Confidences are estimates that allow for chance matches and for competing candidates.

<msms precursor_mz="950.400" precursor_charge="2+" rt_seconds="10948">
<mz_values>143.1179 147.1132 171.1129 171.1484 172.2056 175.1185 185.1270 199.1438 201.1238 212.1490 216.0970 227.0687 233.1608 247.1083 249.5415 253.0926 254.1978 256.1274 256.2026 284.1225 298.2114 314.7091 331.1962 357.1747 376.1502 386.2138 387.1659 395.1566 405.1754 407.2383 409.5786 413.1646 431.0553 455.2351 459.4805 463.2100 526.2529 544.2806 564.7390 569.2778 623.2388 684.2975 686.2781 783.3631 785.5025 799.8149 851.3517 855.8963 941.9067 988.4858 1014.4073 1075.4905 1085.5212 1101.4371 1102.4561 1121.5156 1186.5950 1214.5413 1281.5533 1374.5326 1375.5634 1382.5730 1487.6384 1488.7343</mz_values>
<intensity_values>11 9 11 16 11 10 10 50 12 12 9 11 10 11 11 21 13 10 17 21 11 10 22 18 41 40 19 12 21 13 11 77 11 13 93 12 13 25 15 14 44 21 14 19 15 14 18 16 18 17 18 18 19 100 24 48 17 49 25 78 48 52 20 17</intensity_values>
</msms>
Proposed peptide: PGEEIC(+57.02)ISYLDC(+57.02)C(+57.02)QR
Assignment confidence: good
Not ruled out: none found
Modifications: carbamidomethylation on C6, carbamidomethylation on C12 and carbamidomethylation on C13
Formula: C77H122N22O28S3
Calculated mass: 1898.7961 Da
Bond coverage: 10 of 14
Source protein: Protein-lysine N-trimethyltransferase SMYD5 (SMYD5, Q6GMV2)
Protein positions: 343-357
Taxon: Homo sapiens
Fragment ions:
y1	175.1185
a3	256.1274
b3	284.1225
b4-H2O	395.1566
b4	413.1646
y3	463.2100
b5	526.2529
y4	623.2388
b6	686.2781
y6	851.3517
p-NH3(2+)	941.9067
y7	1014.4073
y8	1101.4371
y9	1214.5413
y10	1374.5326
y11	1487.6384

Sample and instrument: Species sampled: Homo sapiens. Sample conditions: strain: U2OS; material: whole cell lysate; method: SILAC (light vs heavy arginine), Q Exactive Top10 DDA. The sample was digested using trypsin. Fragmentation mode: HCD.